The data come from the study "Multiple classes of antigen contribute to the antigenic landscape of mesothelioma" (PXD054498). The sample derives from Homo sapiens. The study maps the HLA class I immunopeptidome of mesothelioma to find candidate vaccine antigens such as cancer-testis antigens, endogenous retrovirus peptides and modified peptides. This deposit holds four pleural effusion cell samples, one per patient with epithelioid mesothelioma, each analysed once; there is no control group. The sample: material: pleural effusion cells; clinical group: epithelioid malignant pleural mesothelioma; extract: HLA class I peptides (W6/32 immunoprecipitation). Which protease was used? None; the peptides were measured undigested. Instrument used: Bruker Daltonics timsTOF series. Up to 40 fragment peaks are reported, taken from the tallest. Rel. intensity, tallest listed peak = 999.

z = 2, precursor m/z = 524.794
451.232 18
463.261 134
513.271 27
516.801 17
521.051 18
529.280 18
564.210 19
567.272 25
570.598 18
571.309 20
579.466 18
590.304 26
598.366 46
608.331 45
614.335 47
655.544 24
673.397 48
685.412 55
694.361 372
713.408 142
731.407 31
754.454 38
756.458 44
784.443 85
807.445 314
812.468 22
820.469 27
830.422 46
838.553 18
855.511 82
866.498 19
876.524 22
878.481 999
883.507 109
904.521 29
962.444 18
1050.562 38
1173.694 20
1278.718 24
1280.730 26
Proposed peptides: {"AVALSRWVF": "high"}
Mods: none | Explained intensity: 66% | Bond coverage: 6 of 8 | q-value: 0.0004 | Neutral mass: 1047.573 Da | Order not fixed by the main ion series: A1-V2, S5-R6
Interpreted peaks: 451.232 -> y3; 529.280 -> internal-SRWV; 590.304 -> y4-NH3; 598.366 -> b6; 694.361 -> y5; 784.443 -> b7; 807.445 -> y6; 855.511 -> a8; 878.481 -> y7; 883.507 -> b8